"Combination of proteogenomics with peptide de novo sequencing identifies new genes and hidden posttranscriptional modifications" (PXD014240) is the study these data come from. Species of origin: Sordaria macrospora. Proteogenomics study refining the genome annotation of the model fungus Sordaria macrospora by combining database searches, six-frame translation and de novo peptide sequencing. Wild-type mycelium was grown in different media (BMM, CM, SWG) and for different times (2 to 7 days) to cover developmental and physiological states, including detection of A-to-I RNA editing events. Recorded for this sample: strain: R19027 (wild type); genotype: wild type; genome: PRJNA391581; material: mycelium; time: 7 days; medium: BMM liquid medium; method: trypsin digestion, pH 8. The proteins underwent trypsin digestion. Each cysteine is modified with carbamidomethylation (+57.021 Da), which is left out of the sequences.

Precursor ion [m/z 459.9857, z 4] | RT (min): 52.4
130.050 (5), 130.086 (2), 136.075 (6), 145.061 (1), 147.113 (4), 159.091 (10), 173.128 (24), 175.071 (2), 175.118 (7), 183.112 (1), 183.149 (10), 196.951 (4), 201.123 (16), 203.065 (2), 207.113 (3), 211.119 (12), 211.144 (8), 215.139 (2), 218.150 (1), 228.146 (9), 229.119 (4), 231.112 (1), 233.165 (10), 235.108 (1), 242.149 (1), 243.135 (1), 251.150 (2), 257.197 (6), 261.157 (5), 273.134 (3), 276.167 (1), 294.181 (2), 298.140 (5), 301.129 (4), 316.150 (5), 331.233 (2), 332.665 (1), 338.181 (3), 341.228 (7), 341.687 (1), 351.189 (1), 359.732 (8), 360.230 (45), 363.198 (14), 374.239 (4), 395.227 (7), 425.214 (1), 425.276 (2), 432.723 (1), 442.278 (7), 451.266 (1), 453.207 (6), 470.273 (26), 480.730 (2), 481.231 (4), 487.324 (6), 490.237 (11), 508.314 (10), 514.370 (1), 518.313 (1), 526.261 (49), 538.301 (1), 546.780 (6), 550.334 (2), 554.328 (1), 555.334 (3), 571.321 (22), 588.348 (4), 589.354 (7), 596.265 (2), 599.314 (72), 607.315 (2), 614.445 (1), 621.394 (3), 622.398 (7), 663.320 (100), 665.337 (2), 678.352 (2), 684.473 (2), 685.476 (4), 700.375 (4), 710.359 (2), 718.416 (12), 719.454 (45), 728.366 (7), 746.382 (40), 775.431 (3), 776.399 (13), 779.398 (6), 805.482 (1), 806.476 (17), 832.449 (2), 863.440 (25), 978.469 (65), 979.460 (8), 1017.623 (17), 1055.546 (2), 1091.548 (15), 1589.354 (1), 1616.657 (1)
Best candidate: ARLEEFIDSIHYSTR (high, 99%)
PTMs: none; Elemental formula: C81H125N23O26; Monoisotopic mass: 1835.9166 Da; Intensity explained: 64%; Organism: Sordaria macrospora; Observed mass: 1835.914 Da
Fragment annotation:
mz,ion
136.075,imm. Y
173.128,internal-SI-CO
175.071,internal-DS-CO
175.118,y1+
183.112,internal-SI-H2O
201.123,internal-SI
203.065,internal-DS
211.119,b2-NH3+
215.139,internal-LE-CO
228.146,b2+
229.119,internal-ID
233.165,internal-FI-CO
243.135,internal-LE
251.150,internal-IH
261.157,internal-FI
273.134,internal-HY-CO
276.167,y2+
298.140,internal-IDS-H2O
301.129,internal-HY
316.150,internal-IDS
338.181,internal-SIH
341.228,b3+
363.198,y3+
442.278,a4+
453.207,internal-DSIH
470.273,b4+
480.730,y8-H2O++
526.261,y4+
571.321,a5+
599.314,b5+
663.320,y5+
728.366,b6-H2O+
746.382,b6+
776.399,y6+
863.440,y7+
978.469,y8+
1091.548,y9+